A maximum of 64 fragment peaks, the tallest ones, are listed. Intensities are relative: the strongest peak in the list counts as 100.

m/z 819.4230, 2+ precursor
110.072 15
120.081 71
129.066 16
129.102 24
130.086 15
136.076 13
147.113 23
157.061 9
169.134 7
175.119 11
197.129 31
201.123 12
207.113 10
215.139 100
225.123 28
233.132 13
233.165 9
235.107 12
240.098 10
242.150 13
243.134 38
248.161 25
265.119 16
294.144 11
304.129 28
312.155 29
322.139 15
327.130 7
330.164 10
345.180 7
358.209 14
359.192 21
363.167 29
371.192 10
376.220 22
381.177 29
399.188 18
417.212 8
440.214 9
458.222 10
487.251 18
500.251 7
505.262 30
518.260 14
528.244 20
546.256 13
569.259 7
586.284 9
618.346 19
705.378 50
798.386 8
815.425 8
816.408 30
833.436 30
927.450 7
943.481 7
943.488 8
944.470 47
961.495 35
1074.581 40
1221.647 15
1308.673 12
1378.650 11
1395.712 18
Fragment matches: imm. F (120.081), y1-H2O (129.102), y1-NH3 (130.086), y1 (147.113), int(LS) (201.123), int(SF-CO) (207.113), a2 (215.139), b2-H2O (225.123), int(SF) (235.107), int(LQ) (242.150), b2 (243.134), y2 (248.161), int(SSF-H2O) (304.129), b3-H2O (312.155), int(SSF) (322.139), b3 (330.164), y3-H2O (358.209), y3-NH3 (359.192), int(LEQ) (371.192), y3 (376.220), b4-H2O (399.188), int(QSLE) (458.222), y4-H2O (487.251), y4 (505.262), b5-H2O (546.256), y5 (618.346), y6 (705.378), y7-H2O (815.425), y7-NH3 (816.408), y7 (833.436), y8-H2O (943.481), y8-NH3 (944.470), y8 (961.495), y9 (1074.581), y10 (1221.647), y11 (1308.673), y12 (1395.712)
Interpretation: ELSSFLQQSLEQTK
Estimated confidence: 0.99
Formula: C71H116N18O26; Monoisotopic mass: 1636.8308 Da; Explained intensity: 73%; Bonds covered: 12 of 13; Precursor neutral mass: 1636.831 Da

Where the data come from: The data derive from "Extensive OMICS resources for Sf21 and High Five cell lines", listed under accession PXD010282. The study covers Spodoptera frugiperda and Trichoplusia ni. Sample conditions: strain: Sf21; material: cells; extract: tryptic peptides, high pH reversed-phase prefractionated; method: MaxQuant Andromeda peak list, HCD FTMS. Digestion of the proteins employed trypsin. Fragment peaks have been charge-reduced to 1+ wherever their charge could be determined.